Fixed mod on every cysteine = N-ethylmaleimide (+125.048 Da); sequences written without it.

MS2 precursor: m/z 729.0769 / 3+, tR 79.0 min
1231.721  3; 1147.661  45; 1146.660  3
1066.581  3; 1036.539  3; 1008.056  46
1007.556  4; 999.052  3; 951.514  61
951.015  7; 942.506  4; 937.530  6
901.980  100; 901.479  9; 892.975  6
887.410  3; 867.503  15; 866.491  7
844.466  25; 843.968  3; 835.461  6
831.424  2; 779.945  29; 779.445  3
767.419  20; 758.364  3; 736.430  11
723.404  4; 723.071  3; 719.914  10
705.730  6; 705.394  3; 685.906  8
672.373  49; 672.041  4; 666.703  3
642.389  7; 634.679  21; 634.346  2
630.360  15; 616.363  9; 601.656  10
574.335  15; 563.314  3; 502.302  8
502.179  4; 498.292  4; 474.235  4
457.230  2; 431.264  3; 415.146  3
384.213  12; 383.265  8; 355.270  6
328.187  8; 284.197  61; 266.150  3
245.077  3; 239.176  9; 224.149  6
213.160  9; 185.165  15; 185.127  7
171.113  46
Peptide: AVLVDESTSK[Label:13C(6)15N(2)]PLAVHQAFVR[Label:13C(6)15N(4)] (very strong)
Mods: a heavy SILAC label on K10 and a heavy SILAC label on R20
Chemical formula: C85[13C]12H159N21[15N]6O29
Source protein: Dolichyl-diphosphooligosaccharide--protein glycosyltransferase subunit 2 (OstDelta, Q7K110)
Species: Drosophila melanogaster
Annotation:
mz,ion
185.127,y1
431.264,y3
502.302,y4
630.360,y5
767.419,y6
384.213,y6^2+
866.491,y7
937.530,y8
1147.661,y10
574.335,y10^2+
642.389,y11^2+
685.906,y12^2+
736.430,y13^2+
779.945,y14^2+
844.466,y15^2+
901.980,y16^2+
634.679,y17^3+
1008.056,y18^2+
672.373,y18^3+
705.394,y19^3+
171.113,b2
284.197,b3
383.265,b4
498.292,b5
951.514,b18^2+
835.461,y15-H2O^2+
892.975,y16-H2O^2+
999.052,y18-H2O^2+
942.506,b18-H2O^2+
355.270,a4
723.071,prec-H2O^3+
723.404,prec-NH3^3+
185.165,internal VL-CO
213.160,internal VL
224.149,internal SK[Label:13C(6)15N(2)]
245.077,internal DE
328.187,internal LVD
457.230,internal LVDE
705.730,y19^3+ M+1

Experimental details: Derived from Drosophila melanogaster. Sample details: strain: S2R+; material: cells; silac mix: Hakai knockdown (heavy) vs lacZ control knockdown (light), forward. Peptides were generated by digestion with trypsin. Instrument used: Q Exactive Plus. Fragmentation used: HCD.